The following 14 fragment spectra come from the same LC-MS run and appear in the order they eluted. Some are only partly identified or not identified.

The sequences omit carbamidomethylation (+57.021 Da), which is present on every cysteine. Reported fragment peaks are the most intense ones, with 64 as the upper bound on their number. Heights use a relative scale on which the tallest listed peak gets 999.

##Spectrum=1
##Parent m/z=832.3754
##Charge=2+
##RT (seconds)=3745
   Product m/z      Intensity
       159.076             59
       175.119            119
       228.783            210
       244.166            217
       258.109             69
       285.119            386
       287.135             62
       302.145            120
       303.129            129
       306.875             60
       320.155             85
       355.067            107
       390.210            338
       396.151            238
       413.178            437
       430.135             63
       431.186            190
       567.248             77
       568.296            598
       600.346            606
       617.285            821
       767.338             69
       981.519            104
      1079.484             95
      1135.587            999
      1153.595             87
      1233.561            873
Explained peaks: int GT = 159.08, y1 = 175.12, b4-18 = 285.12, int GTQ = 287.14, b4 = 303.13, y3 = 390.21, b5-18 = 413.18, b5 = 431.19, b7-18 = 567.25, y11-98^2 = 568.30, y5 = 600.35, y11^2 = 617.29, y6 = 767.34, y9-98 = 981.52, y9 = 1079.48, y11-98 = 1135.59, y11 = 1233.56
Peptide matches: {"GSGTQPGPSQS[Phospho]PISQR": "85%"}
Elemental formula: C64H107N22O28P; Protein match: Protein unc-50 (unc-50, Q10045)

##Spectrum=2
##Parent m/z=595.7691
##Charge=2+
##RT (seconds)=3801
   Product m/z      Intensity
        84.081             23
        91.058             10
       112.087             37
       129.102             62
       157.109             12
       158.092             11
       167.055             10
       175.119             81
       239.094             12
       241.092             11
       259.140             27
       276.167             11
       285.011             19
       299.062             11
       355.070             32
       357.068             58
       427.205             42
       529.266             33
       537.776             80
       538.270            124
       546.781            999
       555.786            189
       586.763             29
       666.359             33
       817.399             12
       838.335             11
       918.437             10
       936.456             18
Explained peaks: imm R-17 = 112.09, y1-18 = 157.11, y1-17 = 158.09, y1 = 175.12, y2-17 = 259.14, y2 = 276.17, b4-98 = 427.21, precursor-98^2 = 546.78, precursor-18^2 = 586.76, y6 = 666.36, b8-98 = 817.40, b9-98 = 918.44, y9-98 = 936.46
Peptide matches: {"RSNS[Phospho]FSGVTR": "55%", "RS[Phospho]NSFSGVTR": "35%"}
Protein match: Uncharacterized protein (C18B2.3, Q18074)

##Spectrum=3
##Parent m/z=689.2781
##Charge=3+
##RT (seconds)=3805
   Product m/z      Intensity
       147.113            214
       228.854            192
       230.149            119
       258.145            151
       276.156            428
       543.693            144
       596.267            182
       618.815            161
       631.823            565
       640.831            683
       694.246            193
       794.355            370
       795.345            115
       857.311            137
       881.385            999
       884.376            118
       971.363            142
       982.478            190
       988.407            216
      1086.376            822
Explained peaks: y1 = 147.11, y2-18 = 258.15, y2 = 276.16, b9^2 = 543.69, b6-98 = 596.27, b6 = 694.25, y7 = 794.36, b7 = 857.31, y8 = 881.39, b9-98 = 988.41, b9 = 1086.38
Peptide matches: {"KGDS[Phospho]PEYNDVSSTSNEEK": "90%"}
Elemental formula: C80H125N22O40P; Protein match: Serine/threonine-protein phosphatase 4 regulatory subunit 3-like central domain-containing protein (smk-1, H2KYN6)

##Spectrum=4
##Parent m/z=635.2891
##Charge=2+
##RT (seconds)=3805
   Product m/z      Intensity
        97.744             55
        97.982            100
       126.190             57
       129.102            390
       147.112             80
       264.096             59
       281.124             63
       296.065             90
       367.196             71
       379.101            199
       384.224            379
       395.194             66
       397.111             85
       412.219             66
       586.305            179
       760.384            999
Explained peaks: y1-18 = 129.10, y1 = 147.11, b2 = 296.07, b3-18 = 379.10, b3 = 397.11, b4-98 = 412.22, precursor-98^2 = 586.31, y8 = 760.38
Peptide matches: {"S[Phospho]QTLPAEGSATK": "90%"}
Elemental formula: C49H85N14O23P; Protein match: Spectrin beta chain (unc-70, E0AHA7)

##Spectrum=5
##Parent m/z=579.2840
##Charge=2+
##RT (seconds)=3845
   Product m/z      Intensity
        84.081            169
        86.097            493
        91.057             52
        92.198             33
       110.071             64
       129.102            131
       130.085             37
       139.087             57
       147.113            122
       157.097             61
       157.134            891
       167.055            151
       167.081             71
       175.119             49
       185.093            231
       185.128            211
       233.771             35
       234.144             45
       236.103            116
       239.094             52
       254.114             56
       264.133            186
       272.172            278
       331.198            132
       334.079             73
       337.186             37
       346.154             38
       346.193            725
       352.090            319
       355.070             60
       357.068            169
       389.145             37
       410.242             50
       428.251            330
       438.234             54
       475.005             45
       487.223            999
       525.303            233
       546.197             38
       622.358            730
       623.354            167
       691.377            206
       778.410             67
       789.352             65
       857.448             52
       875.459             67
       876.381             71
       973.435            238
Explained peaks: imm K-17 = 84.08, imm L/I = 86.10, y1-18 = 129.10, y1-17 = 130.09, y1 = 147.11, int PS-28 = 157.10, a2 = 157.13, int PS-18 = 167.08, int PS = 185.09, b2 = 185.13, y2 = 234.14, y3 = 331.20, int PSS[Phospho]-18 = 334.08, y7-98^2 = 346.19, int PSS[Phospho] = 352.09, y4-18 = 410.24, y4 = 428.25, b5-98 = 438.23, y9^2 = 487.22, y5 = 525.30, int PSS[Phospho]PP = 546.20, y6 = 622.36, y7-98 = 691.38, y8-98 = 778.41, y7 = 789.35, y9-98 = 875.46, y8 = 876.38, y9 = 973.44
Peptide matches: {"ALPSS[Phospho]PPPPSK": "99%"}
Elemental formula: C49H81N12O18P; Protein match: 5'-3' exoribonuclease 1 (xrn-1, Q9BHK7)

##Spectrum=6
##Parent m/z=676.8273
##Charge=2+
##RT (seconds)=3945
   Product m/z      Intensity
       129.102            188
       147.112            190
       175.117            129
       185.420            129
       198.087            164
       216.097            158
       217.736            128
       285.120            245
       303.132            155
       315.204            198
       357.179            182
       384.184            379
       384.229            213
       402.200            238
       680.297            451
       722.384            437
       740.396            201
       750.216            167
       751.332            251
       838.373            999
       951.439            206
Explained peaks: y1-18 = 129.10, y1 = 147.11, int NT-18 = 198.09, int NT = 216.10, y3 = 315.20, b4-18 = 384.18, y4-98 = 384.23, b4 = 402.20, y6 = 680.30, y8-98 = 740.40, y7 = 751.33, y8 = 838.37, y9 = 951.44
Peptide matches: {"VSNTISAPTS[Phospho]PAK": "95%"}
Elemental formula: C54H94N15O23P; Protein match: ATP-grasp domain-containing protein (snn-1, Q8MXU3)

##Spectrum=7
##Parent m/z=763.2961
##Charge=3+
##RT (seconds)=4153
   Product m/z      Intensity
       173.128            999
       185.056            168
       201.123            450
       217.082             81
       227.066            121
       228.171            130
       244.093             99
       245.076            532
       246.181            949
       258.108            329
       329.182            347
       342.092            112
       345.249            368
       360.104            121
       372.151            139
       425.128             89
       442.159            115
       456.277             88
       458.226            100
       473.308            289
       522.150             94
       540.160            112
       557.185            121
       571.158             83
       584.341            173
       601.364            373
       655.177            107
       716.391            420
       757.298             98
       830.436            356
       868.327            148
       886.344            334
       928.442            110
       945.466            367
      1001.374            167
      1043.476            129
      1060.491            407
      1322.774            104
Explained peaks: y3^2 = 173.13, b2 = 201.12, int DE-28 = 217.08, int DE-18 = 227.07, y2-18 = 228.17, int DQ = 244.09, int DE = 245.08, y2 = 246.18, int QE = 258.11, b3 = 329.18, int DDE-18 = 342.09, y3 = 345.25, int DDE = 360.10, int DQQ = 372.15, y4-17 = 456.28, b4 = 458.23, y4 = 473.31, y5-17 = 584.34, y5 = 601.36, y6 = 716.39, precursor-18^3 = 757.30, y7 = 830.44, b8-98 = 886.34, y8-17 = 928.44, y8 = 945.47, b9-98 = 1001.37, y9 = 1060.49
Peptide matches: {"SLQES[Phospho]DDEDEDDNDQQVVK": "99%"}
Elemental formula: C86H135N24O47P; Protein match: SRP54-type proteins GTP-binding domain-containing protein (CELE_F38A1.8, G4RYA5)

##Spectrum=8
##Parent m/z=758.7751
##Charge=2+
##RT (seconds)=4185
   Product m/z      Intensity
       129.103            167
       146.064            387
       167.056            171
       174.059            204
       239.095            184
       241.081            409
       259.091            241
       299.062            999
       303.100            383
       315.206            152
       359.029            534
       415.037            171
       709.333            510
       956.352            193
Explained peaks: y1-18 = 129.10, a1 = 146.06, b1 = 174.06, b2 = 303.10, y3 = 315.21, y8 = 956.35
Peptide matches: {"[Acetyl]-MEEETDEES[Phospho]PAK": "80%", "[Acetyl]-MEEET[Phospho]DEESPAK": "10%"}
Protein match: Anion exchange protein (abts-1, B3WFV9)

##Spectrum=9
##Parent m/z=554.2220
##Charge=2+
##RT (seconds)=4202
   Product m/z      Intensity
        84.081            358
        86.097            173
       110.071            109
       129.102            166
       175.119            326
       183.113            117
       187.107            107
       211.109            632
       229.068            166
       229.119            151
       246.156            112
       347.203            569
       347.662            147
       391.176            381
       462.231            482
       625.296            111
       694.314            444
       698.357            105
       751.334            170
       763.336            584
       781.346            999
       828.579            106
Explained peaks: y1 = 175.12, int VS = 187.11, b2-18 = 211.11, b2 = 229.12, y2 = 246.16, y3 = 347.20, y6-98^2 = 347.66, y7-98^2 = 391.18, y4 = 462.23, y5 = 625.30, y6-98 = 694.31, y7-98 = 781.35
Peptide matches: {"[Acetyl]-SVSS[Phospho]YDTAR": "99%"}
Elemental formula: C42H67N12O21P; Protein match: Amino acid transporter transmembrane domain-containing protein (slc-36.2, G4SQY7)

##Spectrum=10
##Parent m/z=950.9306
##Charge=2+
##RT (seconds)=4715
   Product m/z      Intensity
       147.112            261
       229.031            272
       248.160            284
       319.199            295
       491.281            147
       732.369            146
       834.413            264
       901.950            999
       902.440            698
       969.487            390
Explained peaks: y1 = 147.11, y2 = 248.16, y3 = 319.20, y5 = 491.28, b6 = 732.37, y8 = 834.41, precursor-98^2 = 901.95, b9-98 = 969.49
Peptide matches: {"FAEVERPAS[Phospho]PMDTAATK": "90%"}
Elemental formula: C78H126N21O30PS; Protein match: RIIa domain-containing protein (CELE_F39H12.3, Q20199)

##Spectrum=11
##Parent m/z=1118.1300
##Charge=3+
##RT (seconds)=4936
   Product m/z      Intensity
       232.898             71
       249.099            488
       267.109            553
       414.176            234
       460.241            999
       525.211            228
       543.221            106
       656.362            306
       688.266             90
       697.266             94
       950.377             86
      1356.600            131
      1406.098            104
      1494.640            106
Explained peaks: b2-18 = 249.10, b2 = 267.11, b3 = 414.18, y4 = 460.24, b4-18 = 525.21, b4 = 543.22, y6 = 656.36, b11-18^2 = 688.27, b11^2 = 697.27, y25-98^2 = 1356.60
Peptide matches: {"EHFEPEDDQEHVVESQEYSASGS[Phospho]PVPSEK": "35%", "EHFEPEDDQEHVVESQEYSAS[Phospho]GSPVPSEK": "10%", "EHFEPEDDQEHVVESQEYS[Phospho]ASGSPVPSEK": "10%"}

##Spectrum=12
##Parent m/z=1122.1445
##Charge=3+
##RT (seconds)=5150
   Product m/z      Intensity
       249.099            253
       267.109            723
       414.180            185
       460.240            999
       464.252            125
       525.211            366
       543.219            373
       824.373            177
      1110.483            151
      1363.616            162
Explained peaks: b2-18 = 249.10, b2 = 267.11, b3 = 414.18, y4 = 460.24, b4-18 = 525.21, b4 = 543.22, y10 = 1110.48
Peptide matches: {"EHFEPEDDHSPVVQTQEYSASES[Phospho]PVPSEK": "35%", "EHFEPEDDHS[Phospho]PVVQTQEYSASESPVPSEK": "10%", "EHFEPEDDHSPVVQTQEYSAS[Phospho]ESPVPSEK": "5%"}

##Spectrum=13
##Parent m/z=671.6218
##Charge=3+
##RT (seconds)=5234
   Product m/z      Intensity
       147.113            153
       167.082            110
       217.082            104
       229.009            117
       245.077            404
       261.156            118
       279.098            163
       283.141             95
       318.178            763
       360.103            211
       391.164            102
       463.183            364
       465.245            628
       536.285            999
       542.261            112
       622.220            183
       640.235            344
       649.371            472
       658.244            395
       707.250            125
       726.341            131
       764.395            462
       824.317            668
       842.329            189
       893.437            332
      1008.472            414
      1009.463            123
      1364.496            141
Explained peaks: y1 = 147.11, int DE-28 = 217.08, int DE = 245.08, y2 = 261.16, int YD = 279.10, y3 = 318.18, int DED = 360.10, int PSYD = 463.18, y4 = 465.25, y5 = 536.29, b6-18 = 640.24, y6 = 649.37, b6 = 658.24, int PSYDED = 707.25, y7 = 764.40, b8-18 = 824.32, b8 = 842.33, y8 = 893.44, y9 = 1008.47, b12 = 1364.50
Peptide matches: {"KSSTSS[Phospho]PSYDEDIAFGNK": "30%", "KS[Phospho]STSSPSYDEDIAFGNK": "30%", "KSS[Phospho]TSSPSYDEDIAFGNK": "20%", "KSST[Phospho]SSPSYDEDIAFGNK": "15%"}
Protein match: Oxidation resistance protein 1 (lmd-3, H2L003)

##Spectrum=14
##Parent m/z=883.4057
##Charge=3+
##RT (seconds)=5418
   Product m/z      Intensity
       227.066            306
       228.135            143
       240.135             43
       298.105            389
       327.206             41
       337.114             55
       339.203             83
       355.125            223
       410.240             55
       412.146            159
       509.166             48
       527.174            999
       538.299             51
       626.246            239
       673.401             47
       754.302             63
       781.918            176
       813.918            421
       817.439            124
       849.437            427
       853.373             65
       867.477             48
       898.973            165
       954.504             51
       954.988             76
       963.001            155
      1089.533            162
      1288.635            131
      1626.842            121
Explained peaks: b2-98 = 227.07, int VQ = 228.14, int APA = 240.14, b3-98 = 298.11, int VQV = 327.21, int VAPA = 339.20, b4-98 = 355.13, int PAAVA = 410.24, b5-98 = 412.15, b6-98 = 527.17, int PAAVAQ = 538.30, b7-98 = 626.25, y6 = 673.40, b8-98 = 754.30, y16-64^2 = 781.92, y16^2 = 813.92, y17-64^2 = 817.44, y17^2 = 849.44, b9-98 = 853.37, y18^2 = 898.97, y19^2 = 963.00, y10 = 1089.53, y12 = 1288.64, y16 = 1626.84
Peptide matches: {"[Acetyl]-S[Phospho]DAGGDVQVAPAAVAQGPM[Oxidation]DKEGALR": "90%"}
Elemental formula: C106H175N32O43PS; Protein match: Small ribosomal subunit protein eS12 (rps-12, P49196)

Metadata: organism=Caenorhabditis elegans. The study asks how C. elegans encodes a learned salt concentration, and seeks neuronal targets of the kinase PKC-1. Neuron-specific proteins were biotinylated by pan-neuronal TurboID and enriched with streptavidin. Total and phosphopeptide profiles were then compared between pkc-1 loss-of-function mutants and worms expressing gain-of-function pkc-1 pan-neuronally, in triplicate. Young adult worms sonicated in PTS buffer; biotinylated proteins enriched on streptavidin agarose; reduced, alkylated, trypsin digested, detergent removed, C18 desalted. Sample details: material: whole animals, neuronal proteins labelled by TurboID; genotype: pkc-1(nj3) loss of function; pan-neuronal TurboID; time: young adult; extract: streptavidin-enriched proteins, phosphopeptides. The proteins had been digested by trypsin. Precursors were fragmented using HCD; instrument: Q Exactive HF.